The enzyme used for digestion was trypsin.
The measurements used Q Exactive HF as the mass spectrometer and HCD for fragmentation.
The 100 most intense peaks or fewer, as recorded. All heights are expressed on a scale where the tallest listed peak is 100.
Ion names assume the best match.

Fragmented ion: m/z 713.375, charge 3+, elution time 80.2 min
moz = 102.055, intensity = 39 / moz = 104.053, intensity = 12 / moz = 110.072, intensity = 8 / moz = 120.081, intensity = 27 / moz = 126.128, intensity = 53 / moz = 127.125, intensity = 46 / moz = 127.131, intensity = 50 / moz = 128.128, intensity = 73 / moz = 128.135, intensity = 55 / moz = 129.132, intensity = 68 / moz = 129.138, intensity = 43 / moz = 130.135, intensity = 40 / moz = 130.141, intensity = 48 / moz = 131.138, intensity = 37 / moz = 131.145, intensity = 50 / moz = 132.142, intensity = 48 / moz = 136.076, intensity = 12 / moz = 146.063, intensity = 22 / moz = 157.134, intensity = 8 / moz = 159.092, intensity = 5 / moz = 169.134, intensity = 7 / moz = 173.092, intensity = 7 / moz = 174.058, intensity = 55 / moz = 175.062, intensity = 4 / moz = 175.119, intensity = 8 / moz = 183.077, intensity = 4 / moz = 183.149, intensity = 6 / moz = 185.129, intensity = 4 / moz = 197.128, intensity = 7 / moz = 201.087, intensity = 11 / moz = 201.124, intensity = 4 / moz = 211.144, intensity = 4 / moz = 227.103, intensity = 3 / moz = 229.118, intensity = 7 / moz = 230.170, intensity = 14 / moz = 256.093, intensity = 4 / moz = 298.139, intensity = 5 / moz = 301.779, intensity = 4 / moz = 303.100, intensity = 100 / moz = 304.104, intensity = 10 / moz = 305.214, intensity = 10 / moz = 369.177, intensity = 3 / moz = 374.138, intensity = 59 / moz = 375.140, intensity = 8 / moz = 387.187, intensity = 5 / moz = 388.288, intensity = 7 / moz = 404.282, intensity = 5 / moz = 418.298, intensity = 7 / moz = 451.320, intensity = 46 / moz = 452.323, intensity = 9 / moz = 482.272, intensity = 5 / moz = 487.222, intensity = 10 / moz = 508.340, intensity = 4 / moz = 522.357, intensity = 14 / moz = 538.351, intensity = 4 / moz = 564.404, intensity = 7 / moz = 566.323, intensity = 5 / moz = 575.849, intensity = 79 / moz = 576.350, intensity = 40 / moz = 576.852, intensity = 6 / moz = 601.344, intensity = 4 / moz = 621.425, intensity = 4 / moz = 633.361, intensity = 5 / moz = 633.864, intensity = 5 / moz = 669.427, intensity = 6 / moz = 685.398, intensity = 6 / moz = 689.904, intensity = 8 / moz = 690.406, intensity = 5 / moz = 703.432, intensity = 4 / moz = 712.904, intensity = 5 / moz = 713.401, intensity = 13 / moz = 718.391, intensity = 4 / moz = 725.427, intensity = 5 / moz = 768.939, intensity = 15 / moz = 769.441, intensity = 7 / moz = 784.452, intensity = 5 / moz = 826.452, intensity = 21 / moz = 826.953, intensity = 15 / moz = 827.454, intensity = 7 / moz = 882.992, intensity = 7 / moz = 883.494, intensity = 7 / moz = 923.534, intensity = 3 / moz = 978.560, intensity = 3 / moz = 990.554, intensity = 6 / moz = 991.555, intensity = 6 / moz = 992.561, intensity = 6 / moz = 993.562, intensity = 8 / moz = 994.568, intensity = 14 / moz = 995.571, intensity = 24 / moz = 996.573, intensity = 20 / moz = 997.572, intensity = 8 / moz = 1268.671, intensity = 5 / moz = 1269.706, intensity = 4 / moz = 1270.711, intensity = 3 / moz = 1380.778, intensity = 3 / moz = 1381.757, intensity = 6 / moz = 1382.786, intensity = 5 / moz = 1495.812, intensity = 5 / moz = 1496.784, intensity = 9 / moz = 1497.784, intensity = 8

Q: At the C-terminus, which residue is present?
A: K (lysine).

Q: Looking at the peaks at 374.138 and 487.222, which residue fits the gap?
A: Taking the difference yields 113.084, in agreement with leucine or isoleucine (L/I), residue mass 113.084.

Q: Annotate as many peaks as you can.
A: 451.32 [y1], 522.36 [y2], 669.43 [y3], 784.45 [y4], 575.85 [y7++], 633.36 [y8++], 689.90 [y9++], 725.43 [y10++], 768.94 [y11++], 826.45 [y12++], 882.99 [y13++], 174.06 [b1], 303.10 [b2], 374.14 [b3], 487.22 [b4], 923.53 [y5-NH3], 146.06 [a1], 157.13 [int AI-CO], 173.09 [int EA-CO], 183.08 [int EA-H2O], 183.15 [int PL-CO], 185.13 [int AI], 201.09 [int EA], 201.12 [int ID-CO], 211.14 [int PL], 229.12 [int ID], 387.19 [int AIDS], 482.27 [int DPLR], 102.06 [imm. E], 104.05 [imm. M], 120.08 [imm. F], 305.21 [tag ion], 126.13 [tag reporter], 127.13 [tag reporter], 127.13 [tag reporter], 128.13 [tag reporter], 128.14 [tag reporter], 129.13 [tag reporter], 129.14 [tag reporter], 130.14 [tag reporter], 130.14 [tag reporter], 131.14 [tag reporter], 131.15 [tag reporter], 132.14 [tag reporter], 175.06 [b1 isotope], 304.10 [b2 isotope], 375.14 [b3 isotope], 452.32 [y1 isotope], 576.35 [y7++ isotope], 576.85 [y7++ 2nd isotope], 633.86 [y8++ isotope], 690.41 [y9++ isotope], 769.44 [y11++ isotope], 826.95 [y12++ isotope], 827.45 [y12++ 2nd isotope], 883.49 [y13++ isotope]

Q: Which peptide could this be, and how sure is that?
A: (ac)-MEAIDSAIDPLRDFAK(tmtpro), 0.99

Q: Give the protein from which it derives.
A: Protein transport protein Sec61 subunit gamma-3 (SEC61G3, Q9SMP2), residues 1 to 16.